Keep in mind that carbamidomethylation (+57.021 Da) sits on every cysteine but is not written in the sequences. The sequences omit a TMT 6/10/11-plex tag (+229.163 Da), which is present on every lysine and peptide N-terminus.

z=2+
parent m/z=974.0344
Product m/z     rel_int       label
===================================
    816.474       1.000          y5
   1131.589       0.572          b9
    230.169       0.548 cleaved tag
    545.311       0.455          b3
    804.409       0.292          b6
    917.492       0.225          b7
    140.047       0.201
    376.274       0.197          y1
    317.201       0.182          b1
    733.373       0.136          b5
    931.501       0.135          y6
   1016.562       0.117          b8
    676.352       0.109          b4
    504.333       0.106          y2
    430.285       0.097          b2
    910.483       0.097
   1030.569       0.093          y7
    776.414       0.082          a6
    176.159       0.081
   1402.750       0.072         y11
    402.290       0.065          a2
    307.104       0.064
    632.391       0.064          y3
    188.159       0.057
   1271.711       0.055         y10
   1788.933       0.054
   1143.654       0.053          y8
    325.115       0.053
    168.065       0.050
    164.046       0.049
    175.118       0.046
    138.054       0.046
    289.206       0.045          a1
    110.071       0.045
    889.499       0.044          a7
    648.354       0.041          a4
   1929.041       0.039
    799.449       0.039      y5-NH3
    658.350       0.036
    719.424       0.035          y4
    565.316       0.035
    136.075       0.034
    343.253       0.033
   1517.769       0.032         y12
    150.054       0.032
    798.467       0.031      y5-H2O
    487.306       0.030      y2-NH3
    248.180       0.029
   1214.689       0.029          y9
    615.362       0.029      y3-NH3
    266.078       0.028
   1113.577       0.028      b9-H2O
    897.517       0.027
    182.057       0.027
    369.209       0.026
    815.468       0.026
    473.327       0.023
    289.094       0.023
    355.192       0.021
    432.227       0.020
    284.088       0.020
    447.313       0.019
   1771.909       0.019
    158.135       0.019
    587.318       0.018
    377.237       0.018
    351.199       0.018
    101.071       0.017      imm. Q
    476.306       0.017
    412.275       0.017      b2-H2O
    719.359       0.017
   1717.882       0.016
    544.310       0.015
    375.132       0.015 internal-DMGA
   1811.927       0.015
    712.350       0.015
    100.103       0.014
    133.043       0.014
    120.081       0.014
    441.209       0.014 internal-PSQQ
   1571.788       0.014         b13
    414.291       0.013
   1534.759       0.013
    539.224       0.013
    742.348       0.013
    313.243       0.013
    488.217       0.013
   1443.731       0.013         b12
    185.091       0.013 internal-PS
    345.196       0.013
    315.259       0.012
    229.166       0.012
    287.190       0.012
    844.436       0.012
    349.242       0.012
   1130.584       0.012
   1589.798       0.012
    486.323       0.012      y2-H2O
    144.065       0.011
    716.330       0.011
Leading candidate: SIDMGAIVDPSQQK [0.99]
Mods: only the fixed ones
Calculated monoisotopic mass: 1946.0549 Da
Backbone bonds with an ion: 13 of 13
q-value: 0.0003
Source protein: Aldehyde dehydrogenase domain-containing protein (NEMVEDRAFT_v1g235302, A7SDD6)
Species: Nematostella vectensis
Observed mass: 1946.054 Da
Order taken from the database: none

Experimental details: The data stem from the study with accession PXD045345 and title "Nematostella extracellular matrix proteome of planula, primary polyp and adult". Organism: Nematostella vectensis. The protease used was trypsin. The experiment used Q Exactive as its mass spectrometer.